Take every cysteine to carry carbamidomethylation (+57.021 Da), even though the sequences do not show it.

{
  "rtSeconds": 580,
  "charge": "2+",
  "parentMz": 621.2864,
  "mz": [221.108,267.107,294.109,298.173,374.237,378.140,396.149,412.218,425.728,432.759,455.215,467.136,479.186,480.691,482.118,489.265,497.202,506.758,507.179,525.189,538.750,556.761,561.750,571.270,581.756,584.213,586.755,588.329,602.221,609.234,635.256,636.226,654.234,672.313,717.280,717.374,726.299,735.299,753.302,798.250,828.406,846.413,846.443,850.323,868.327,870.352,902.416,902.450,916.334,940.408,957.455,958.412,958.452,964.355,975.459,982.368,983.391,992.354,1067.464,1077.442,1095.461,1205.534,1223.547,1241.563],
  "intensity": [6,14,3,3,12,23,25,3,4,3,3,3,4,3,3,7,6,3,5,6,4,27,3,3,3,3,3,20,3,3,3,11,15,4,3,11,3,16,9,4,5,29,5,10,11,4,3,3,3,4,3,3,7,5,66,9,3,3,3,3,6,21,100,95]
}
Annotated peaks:
* 267.107 = b2
* 374.237 = y3
* 378.140 = b3-H2O
* 396.149 = b3
* 489.265 = y4
* 507.179 = b4-H2O
* 525.189 = b4
* 556.761 = y9(2+)
* 588.329 = y5
* 636.226 = b5-H2O
* 654.234 = b5
* 717.374 = y6
* 753.302 = b6
* 828.406 = y7-H2O
* 846.413 = y7
* 850.323 = b7-H2O
* 868.327 = b7
* 957.455 = y8-H2O
* 964.355 = b8-H2O
* 975.459 = y8
* 982.368 = b8
* 1067.464 = a9
* 1077.442 = b9-H2O
* 1095.461 = b9
* 1241.563 = precursor
Peptide call: EHEEEVDNLK (very high)
PTMs: none; Monoisotopic mass: 1240.5572 Da; Error: +0.9 ppm; Matched intensity: 62%; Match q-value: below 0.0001; Protein's organism: Bos taurus; Observed mass: 1240.558 Da; Residues the ladder does not order: none

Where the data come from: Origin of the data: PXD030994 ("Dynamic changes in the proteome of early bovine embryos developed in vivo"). Source species: Bos taurus. Digestion protease: trypsin. Mass spectrometer used: timsTOF Pro.